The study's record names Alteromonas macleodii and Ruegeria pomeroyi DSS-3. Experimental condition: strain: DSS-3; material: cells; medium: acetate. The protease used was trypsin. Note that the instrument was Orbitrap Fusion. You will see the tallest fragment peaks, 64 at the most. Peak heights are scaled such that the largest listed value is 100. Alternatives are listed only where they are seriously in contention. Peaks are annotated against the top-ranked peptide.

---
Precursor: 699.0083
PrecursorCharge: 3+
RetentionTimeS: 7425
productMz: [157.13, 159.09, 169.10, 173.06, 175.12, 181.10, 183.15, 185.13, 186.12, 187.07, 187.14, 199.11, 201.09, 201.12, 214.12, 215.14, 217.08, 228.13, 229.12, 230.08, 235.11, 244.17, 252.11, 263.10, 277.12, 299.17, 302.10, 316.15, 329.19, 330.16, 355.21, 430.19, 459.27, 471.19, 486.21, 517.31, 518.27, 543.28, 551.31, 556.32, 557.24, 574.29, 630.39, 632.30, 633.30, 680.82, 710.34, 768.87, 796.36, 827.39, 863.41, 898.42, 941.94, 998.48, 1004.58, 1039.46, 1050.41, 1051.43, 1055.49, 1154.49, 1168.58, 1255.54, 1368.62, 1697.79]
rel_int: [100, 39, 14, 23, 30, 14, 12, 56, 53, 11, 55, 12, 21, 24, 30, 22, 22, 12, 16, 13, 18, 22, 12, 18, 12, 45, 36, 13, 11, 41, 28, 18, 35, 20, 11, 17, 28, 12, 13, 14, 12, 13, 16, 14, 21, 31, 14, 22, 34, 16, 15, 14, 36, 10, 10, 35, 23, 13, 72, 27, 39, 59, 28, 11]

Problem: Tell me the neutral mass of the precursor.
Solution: Neutral mass = 3 × (m/z − 1.00728) = 2094.003 Da.

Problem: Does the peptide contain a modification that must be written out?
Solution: No reportable modification.

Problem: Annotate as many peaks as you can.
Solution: y3 +HAK (355.21), y4 +Y (518.27), y5 +D (633.30), y6 +Y (796.36), y8 +GW (1039.46), y9 +D (1154.49), y10 +T (1255.54), y11 +I (1368.62), y14 +TDI (1697.79), b2 +AL (185.13), b3 +N (299.17), y2-NH3 (201.12), a2 (157.13), int VTD (316.15), int TDI (330.16), int NVTD (430.19), imm W (159.09)

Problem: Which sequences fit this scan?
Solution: ALNVTDIITDGWYDYHAK
Confidence in the match: 99%
Further peaks fit a co-eluting peptide: DGEAASFGGHIGYNFDLGNR, charge 3, m/z 699.65; its peaks: b2 (173.06), y1 (175.12), b3 (302.10), y4 (459.27), y5 (574.29), y9 (1055.49), y10 (1168.58)